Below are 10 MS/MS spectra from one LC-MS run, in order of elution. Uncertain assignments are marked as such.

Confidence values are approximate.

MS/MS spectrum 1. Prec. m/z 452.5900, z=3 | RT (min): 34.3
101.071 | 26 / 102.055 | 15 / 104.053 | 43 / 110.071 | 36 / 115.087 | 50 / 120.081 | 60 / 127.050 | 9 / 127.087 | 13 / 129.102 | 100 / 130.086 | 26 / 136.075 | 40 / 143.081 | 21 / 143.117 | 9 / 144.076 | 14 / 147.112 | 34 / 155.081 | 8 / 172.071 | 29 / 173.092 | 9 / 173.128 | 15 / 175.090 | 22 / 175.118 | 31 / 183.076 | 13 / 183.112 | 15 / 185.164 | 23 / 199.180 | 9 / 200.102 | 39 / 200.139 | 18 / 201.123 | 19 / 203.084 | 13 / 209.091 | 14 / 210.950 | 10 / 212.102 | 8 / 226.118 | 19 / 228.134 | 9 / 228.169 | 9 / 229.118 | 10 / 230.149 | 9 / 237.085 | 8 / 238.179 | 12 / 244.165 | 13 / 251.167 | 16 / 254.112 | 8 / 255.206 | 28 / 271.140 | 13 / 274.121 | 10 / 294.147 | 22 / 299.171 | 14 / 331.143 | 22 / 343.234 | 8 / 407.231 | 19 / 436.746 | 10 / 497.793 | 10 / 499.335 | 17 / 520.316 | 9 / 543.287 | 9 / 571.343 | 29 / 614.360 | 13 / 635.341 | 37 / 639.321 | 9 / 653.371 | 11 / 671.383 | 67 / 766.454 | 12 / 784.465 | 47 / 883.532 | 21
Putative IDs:
  AAMAQVIGDRVPK	good
Taxon: Homo sapiens; Order taken from the database: A4-Q5
Explained peaks:
* 101.071 = imm Q
* 104.053 = imm M
* 115.087 = a2
* 129.102 = y1-H2O
* 130.086 = y1-NH3
* 143.081 = b2
* 147.112 = y1
* 244.165 = y2
* 274.121 = b3
* 299.171 = y5-NH3²⁺
* 331.143 = internal MAQ
* 343.234 = y3
* 499.335 = y4
* 614.360 = y5
* 653.371 = y6-H2O
* 671.383 = y6
* 766.454 = y7-H2O
* 784.465 = y7
* 883.532 = y8

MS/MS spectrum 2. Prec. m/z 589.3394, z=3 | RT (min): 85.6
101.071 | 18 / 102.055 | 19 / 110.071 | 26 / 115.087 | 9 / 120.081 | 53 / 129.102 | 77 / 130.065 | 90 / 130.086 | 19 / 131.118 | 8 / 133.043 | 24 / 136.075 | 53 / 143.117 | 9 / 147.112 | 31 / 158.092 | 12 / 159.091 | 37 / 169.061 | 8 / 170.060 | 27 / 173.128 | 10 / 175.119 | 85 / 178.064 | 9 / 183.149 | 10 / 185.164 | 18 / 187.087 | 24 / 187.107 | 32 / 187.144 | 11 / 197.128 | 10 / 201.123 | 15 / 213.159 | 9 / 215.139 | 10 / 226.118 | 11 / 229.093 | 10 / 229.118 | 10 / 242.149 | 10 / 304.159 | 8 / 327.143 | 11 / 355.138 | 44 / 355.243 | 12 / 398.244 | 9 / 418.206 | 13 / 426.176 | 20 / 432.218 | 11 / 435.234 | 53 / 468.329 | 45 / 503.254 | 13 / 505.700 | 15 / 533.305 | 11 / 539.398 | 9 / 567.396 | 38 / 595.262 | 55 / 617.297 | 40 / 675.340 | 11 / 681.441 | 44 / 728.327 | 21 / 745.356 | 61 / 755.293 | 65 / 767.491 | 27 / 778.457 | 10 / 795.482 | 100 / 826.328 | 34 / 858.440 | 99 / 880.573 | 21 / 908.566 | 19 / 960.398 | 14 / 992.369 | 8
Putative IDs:
  RVVLVNNILQNAQER	firm
Taxon: Homo sapiens; Order taken from the database: R1-V3
Explained peaks:
* 101.071 = imm Q
* 102.055 = imm E
* 120.081 = b2-NH3²⁺
* 158.092 = y1-NH3
* 175.119 = y1
* 304.159 = y2
* 355.243 = b3
* 398.244 = b7²⁺
* 432.218 = y3
* 468.329 = b4
* 503.254 = y4
* 539.398 = a5
* 567.396 = b5
* 617.297 = y5
* 681.441 = b6
* 728.327 = y6-NH3
* 745.356 = y6
* 767.491 = a7
* 778.457 = b7-NH3
* 795.482 = b7
* 858.440 = y7
* 880.573 = a8
* 908.566 = b8

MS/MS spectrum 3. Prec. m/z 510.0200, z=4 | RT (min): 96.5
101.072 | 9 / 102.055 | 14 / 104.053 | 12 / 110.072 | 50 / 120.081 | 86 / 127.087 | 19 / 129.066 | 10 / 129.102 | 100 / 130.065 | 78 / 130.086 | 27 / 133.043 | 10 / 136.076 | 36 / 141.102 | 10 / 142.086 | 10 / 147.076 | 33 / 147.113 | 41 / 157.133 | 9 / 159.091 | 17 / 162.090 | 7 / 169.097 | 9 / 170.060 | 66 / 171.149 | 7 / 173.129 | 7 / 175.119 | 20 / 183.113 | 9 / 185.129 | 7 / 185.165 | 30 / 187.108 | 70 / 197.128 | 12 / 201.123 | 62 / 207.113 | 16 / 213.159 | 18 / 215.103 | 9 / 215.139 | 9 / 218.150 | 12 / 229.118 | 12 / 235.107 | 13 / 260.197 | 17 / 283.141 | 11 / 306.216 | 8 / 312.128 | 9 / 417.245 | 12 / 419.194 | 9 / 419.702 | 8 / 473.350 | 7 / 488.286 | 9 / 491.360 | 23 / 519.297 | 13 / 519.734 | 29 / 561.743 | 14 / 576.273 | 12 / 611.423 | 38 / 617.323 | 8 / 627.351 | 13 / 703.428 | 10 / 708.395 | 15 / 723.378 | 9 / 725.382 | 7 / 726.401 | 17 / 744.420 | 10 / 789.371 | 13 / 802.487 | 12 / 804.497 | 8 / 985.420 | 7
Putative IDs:
  DVMKEMGGHHIVALC(cam)VLK	good
Taxon: Homo sapiens; Order taken from the database: D1-V2, M3-H9, V12-L14, C15-V16
Explained peaks:
* 102.055 = imm E
* 104.053 = imm M
* 110.072 = imm H
* 129.102 = y1-H2O
* 130.086 = y1-NH3
* 133.043 = imm C(cam)
* 147.113 = y1
* 187.108 = a2
* 215.103 = b2
* 260.197 = y2
* 519.297 = y4
* 561.743 = b10²⁺
* 802.487 = y7
* 985.420 = b9

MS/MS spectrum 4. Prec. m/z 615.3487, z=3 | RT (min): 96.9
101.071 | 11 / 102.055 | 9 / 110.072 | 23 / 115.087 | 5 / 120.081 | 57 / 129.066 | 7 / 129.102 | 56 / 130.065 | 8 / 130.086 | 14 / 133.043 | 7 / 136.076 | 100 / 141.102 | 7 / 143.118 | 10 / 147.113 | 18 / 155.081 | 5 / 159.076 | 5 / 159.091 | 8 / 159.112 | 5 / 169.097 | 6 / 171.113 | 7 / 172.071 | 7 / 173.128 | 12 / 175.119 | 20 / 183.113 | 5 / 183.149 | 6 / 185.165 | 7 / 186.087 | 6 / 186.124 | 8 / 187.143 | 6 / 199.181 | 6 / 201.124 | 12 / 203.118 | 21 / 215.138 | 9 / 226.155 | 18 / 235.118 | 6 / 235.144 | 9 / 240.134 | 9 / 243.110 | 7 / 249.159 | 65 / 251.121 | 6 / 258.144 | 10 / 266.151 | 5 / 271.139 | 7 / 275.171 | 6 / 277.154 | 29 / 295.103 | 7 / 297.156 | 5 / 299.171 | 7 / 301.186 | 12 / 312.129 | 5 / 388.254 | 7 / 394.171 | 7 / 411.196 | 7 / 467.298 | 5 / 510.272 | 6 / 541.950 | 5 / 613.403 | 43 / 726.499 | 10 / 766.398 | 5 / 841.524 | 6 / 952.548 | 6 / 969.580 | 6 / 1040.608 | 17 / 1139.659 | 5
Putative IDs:
  IYVGNASVAQDIPKLQK	firm
Taxon: Homo sapiens; Order taken from the database: I1-Y2, V3-V8, D11-I12, P13-K14
Explained peaks:
* 101.071 = imm Q
* 129.102 = y1-H2O
* 130.086 = y1-NH3
* 136.076 = imm Y
* 143.118 = internal VA-CO
* 147.113 = y1
* 159.076 = internal AS
* 171.113 = internal VA
* 172.071 = internal GN
* 186.087 = internal NA
* 226.155 = internal PK
* 243.110 = internal GNA
* 249.159 = a2
* 258.144 = y2-NH3
* 271.139 = internal VGN
* 275.171 = y2
* 277.154 = b2
* 299.171 = internal VAQ
* 388.254 = y3
* 467.298 = internal PKLQ
* 613.403 = y5
* 841.524 = y7
* 952.548 = y8-NH3
* 969.580 = y8
* 1040.608 = y9

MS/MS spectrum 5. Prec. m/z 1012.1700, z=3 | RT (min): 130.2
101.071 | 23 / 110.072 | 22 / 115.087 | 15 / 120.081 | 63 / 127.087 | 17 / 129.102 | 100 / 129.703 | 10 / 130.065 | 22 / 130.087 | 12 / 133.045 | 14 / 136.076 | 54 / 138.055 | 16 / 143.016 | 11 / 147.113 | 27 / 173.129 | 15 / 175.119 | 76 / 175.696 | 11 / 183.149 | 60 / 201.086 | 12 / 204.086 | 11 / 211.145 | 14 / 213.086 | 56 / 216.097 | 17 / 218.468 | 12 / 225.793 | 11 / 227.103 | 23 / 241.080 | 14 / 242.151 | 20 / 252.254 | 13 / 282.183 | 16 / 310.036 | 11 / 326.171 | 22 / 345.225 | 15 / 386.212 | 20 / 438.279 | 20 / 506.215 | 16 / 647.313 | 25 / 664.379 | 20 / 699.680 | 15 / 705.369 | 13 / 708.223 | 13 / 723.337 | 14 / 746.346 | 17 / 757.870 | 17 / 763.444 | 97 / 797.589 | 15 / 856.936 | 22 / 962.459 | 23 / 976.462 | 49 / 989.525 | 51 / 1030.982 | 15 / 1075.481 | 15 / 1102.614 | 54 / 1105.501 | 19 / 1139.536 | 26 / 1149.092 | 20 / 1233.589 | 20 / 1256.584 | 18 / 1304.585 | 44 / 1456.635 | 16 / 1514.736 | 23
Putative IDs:
  APLRPEVPEIQEC(cam)PIAQESLESQEQR isolated at M+1	good
Taxon: Homo sapiens; Order taken from the database: A1-L3, P5-E6, P8-E9, Q11-C13, P14-I15, S19-E21, S22-Q25
Explained peaks:
* 101.071 = imm Q
* 175.119 = y1
* 282.183 = b3
* 326.171 = internal PEV
* 438.279 = b4
* 647.313 = y5
* 664.379 = b6
* 757.870 = y13²⁺
* 763.444 = b7
* 856.936 = b15-NH3²⁺
* 976.462 = y8
* 989.525 = b9
* 1102.614 = b10
* 1105.501 = y9
* 1233.589 = y10
* 1304.585 = y11
* 1514.736 = y13

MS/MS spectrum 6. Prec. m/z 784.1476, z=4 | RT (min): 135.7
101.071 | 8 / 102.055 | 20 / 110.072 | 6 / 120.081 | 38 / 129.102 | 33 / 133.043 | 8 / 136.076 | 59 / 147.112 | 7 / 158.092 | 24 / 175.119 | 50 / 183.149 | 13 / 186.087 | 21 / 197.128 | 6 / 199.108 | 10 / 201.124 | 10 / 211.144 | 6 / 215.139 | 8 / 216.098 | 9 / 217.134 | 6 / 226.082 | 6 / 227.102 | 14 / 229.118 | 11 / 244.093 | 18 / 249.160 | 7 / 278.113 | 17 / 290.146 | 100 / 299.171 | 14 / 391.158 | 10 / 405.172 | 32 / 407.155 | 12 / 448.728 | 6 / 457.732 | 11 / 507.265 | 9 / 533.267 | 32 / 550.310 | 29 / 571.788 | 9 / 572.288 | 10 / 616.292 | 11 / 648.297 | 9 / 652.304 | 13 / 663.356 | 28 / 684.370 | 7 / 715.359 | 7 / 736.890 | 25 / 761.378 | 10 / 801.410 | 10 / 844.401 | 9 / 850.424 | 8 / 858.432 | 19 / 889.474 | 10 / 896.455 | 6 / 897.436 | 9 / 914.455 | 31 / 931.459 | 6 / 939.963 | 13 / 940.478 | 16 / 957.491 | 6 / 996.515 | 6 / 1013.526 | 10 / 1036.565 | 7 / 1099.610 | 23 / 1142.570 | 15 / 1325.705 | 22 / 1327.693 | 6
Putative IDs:
  NALKQETEVELYNEFPEPIKLDKN(deam)DR	firm
Taxon: Homo sapiens; Order taken from the database: N1-A2, K4-E6, T7-E8, P16-E17, P18-I19
Explained peaks:
* 101.071 = imm Q
* 102.055 = imm E
* 120.081 = imm F
* 136.076 = imm Y
* 158.092 = a2
* 175.119 = y1
* 183.149 = internal PI-CO
* 186.087 = b2
* 199.108 = internal PE-CO
* 201.124 = internal EV-CO
* 211.144 = internal PI
* 216.098 = internal NE-CO
* 226.082 = internal NE-H2O
* 227.102 = internal PE
* 229.118 = internal EV
* 244.093 = internal NE
* 278.113 = internal YN
* 290.146 = y2
* 299.171 = b3
* 391.158 = internal NEF
* 405.172 = y3
* 407.155 = internal YNE
* 448.728 = b8-H2O²⁺
* 457.732 = b8²⁺
* 507.265 = b9²⁺
* 533.267 = y4
* 550.310 = y9²⁺
* 571.788 = b10²⁺
* 572.288 = b10²⁺ isotope
* 648.297 = y5
* 663.356 = y11²⁺
* 684.370 = b6
* 736.890 = y12²⁺
* 761.378 = y6
* 801.410 = y13²⁺
* 858.432 = y14²⁺
* 889.474 = y7
* 896.455 = b8-H2O
* 897.436 = b8-NH3
* 914.455 = b8
* 931.459 = y15-NH3²⁺
* 939.963 = y15²⁺
* 996.515 = y16²⁺
* 1013.526 = b9
* 1099.610 = y9
* 1142.570 = b10
* 1325.705 = y11

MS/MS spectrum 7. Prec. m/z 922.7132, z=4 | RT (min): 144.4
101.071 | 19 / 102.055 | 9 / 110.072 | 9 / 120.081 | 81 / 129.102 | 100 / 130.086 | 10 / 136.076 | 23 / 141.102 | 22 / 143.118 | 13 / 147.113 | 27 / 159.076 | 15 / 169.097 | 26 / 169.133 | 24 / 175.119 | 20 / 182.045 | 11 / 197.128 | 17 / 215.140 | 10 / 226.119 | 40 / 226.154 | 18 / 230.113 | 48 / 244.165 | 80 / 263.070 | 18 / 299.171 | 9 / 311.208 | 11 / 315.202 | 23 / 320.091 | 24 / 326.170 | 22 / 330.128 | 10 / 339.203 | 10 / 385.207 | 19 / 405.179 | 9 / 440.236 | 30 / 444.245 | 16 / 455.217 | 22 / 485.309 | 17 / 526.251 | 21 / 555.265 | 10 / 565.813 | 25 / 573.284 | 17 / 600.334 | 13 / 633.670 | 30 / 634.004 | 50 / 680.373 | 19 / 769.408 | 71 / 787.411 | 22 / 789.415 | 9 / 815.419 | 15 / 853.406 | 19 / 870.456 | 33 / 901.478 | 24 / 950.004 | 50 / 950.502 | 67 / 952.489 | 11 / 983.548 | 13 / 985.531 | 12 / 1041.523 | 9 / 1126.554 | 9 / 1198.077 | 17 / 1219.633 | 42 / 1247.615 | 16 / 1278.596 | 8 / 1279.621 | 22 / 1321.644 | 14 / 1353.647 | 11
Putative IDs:
  TGVKVDKATFM(ox)VGSYGPRPEEYEFLTPVEEAPK	good
Taxon: Homo sapiens; Order taken from the database: T1-G2, V3-V5, K7-M11, G13-E23, P27-V28
Explained peaks:
* 102.055 = imm E
* 120.081 = imm F
* 129.102 = y1-H2O
* 130.086 = y1-NH3
* 136.076 = imm Y
* 147.113 = y1
* 159.076 = b2
* 226.154 = y2-H2O
* 244.165 = y2
* 315.202 = y3
* 326.170 = internal PVE
* 330.128 = internal EEA
* 385.207 = y7²⁺
* 405.179 = internal SYGP
* 444.245 = y4
* 455.217 = internal PVEE
* 485.309 = b5
* 526.251 = internal PVEEA
* 565.813 = y10²⁺
* 573.284 = y5
* 600.334 = b6
* 769.408 = y7
* 853.406 = b23³⁺
* 870.456 = y8
* 983.548 = y9
* 1198.077 = y21²⁺
* 1247.615 = y22²⁺
* 1279.621 = b23²⁺

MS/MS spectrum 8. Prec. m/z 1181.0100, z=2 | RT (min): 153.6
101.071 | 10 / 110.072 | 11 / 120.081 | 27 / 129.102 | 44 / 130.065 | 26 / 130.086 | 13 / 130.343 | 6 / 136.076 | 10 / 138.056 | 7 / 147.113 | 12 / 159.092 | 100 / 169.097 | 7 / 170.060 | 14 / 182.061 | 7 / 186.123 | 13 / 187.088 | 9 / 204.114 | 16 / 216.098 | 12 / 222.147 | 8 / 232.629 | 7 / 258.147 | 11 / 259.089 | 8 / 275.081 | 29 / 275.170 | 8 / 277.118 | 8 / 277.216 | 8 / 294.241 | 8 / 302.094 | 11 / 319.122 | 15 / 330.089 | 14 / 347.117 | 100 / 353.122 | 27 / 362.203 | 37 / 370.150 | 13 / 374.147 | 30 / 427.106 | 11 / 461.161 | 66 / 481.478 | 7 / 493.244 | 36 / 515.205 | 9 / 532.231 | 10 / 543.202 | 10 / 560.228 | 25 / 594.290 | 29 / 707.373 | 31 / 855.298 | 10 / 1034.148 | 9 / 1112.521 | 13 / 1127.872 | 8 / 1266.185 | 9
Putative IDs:
  WC(cam)NVQSTQDEFEELTMSQK isolated at M+1	fair
  WC(cam)NVQSTQ(deam)DEFEELTMSQK	speculative
  WC(cam)NVQ(deam)STQDEFEELTMSQK	speculative
Taxon: Homo sapiens
Explained peaks under the best match:
* 101.071 = imm Q
* 120.081 = imm F
* 129.102 = y1-H2O
* 130.086 = y1-NH3
* 147.113 = y1
* 159.092 = imm W
* 216.098 = internal QS
* 258.147 = y2-NH3
* 275.081 = internal C(cam)N
* 275.170 = y2
* 277.118 = internal EF
* 319.122 = a2
* 347.117 = b2
* 362.203 = y3
* 374.147 = internal C(cam)NV
* 461.161 = b3
* 493.244 = y4
* 532.231 = a4
* 543.202 = b4-NH3
* 560.228 = b4
* 594.290 = y5
* 707.373 = y6
* 1112.521 = y9

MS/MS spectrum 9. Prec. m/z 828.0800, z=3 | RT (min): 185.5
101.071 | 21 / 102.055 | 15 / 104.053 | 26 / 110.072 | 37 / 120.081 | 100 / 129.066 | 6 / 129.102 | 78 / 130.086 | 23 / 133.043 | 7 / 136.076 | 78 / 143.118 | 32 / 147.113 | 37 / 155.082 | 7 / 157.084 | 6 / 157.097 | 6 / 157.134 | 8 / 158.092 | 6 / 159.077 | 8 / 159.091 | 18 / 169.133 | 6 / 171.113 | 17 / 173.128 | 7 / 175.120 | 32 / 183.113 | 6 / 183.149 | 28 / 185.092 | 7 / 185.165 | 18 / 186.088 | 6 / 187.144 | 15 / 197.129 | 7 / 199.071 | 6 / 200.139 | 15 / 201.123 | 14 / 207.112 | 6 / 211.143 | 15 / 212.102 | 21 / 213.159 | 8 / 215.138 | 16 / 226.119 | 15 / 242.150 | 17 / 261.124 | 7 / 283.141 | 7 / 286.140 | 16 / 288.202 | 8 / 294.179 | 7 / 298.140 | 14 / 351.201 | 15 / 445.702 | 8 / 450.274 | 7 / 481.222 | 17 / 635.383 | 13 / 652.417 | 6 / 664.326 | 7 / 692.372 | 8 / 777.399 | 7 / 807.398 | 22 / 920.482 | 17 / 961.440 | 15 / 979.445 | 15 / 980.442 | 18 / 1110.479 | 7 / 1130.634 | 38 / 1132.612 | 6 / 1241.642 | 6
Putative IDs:
  DSFKAGGSASAMLQ(deam)PLLDNQVGFK	fair
  DSFKAGGSASAMLQPLLDNQVGFK isolated at M+1	speculative
Either deamidation, or the instrument picked a heavier isotope.
Taxon: Homo sapiens
Explained peaks under the best match:
* 101.071 = imm Q
* 104.053 = imm M
* 120.081 = imm F
* 129.102 = y1-H2O
* 130.086 = y1-NH3
* 147.113 = y1
* 186.088 = internal AGG
* 294.179 = y2
* 351.201 = y3
* 445.702 = b10-H2O²⁺
* 450.274 = y4
* 481.222 = b11-H2O²⁺
* 692.372 = y6
* 807.398 = y7
* 920.482 = y8
* 961.440 = b11-H2O
* 979.445 = b11
* 980.442 = b11 isotope
* 1110.479 = b12
* 1130.634 = y10
* 1241.642 = y11-H2O

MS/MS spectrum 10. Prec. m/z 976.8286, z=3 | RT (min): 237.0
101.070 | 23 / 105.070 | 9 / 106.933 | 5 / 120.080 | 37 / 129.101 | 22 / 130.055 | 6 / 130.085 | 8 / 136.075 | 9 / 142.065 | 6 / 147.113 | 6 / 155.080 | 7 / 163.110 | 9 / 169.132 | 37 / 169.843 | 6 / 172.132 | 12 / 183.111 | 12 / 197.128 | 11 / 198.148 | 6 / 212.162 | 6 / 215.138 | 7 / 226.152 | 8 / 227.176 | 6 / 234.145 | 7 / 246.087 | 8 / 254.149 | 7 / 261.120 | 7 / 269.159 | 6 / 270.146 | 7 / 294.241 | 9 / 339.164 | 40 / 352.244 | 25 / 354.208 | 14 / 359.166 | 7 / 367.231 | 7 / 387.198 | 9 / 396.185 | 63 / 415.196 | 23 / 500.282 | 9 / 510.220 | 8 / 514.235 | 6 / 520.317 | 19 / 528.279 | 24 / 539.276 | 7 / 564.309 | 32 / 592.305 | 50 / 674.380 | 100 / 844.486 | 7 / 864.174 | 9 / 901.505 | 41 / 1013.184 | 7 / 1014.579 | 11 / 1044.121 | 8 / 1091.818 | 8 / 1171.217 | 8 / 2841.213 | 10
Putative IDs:
  (pyro)-QVQGPVLVEDTC(cam)LC(cam)FNALGGLPGPYIK	good
Taxon: Homo sapiens; Order taken from the database: Q1-Q3, P5-V6, L7-A17, G20-L21, P22-G23, P24-I26
Explained peaks:
* 101.070 = imm Q
* 120.080 = imm F
* 129.101 = y1-H2O
* 130.085 = y1-NH3
* 136.075 = imm Y
* 147.113 = y1
* 155.080 = internal GP
* 169.132 = internal PV-CO
* 183.111 = a2
* 197.128 = internal PV
* 254.149 = internal GPV
* 261.120 = internal PY
* 339.164 = b3
* 367.231 = internal GPVL
* 396.185 = b4
* 415.196 = internal PGPY
* 520.317 = y4
* 528.279 = internal PGPYI
* 564.309 = a6
* 592.305 = b6
* 674.380 = y6
* 844.486 = y8
* 901.505 = y9
* 1014.579 = y10

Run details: Organism(s): Homo sapiens. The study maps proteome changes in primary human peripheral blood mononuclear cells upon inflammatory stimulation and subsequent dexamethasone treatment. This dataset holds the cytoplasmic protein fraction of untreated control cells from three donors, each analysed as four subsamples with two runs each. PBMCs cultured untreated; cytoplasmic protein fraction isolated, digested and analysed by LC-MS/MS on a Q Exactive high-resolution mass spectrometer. The sample: material: peripheral blood mononuclear cells; treatment: untreated control; extract: cytoplasmic proteins; method: LC-MS/MS, Q Exactive. Enzymatic digestion was performed using trypsin. Fragmentation was carried out by HCD.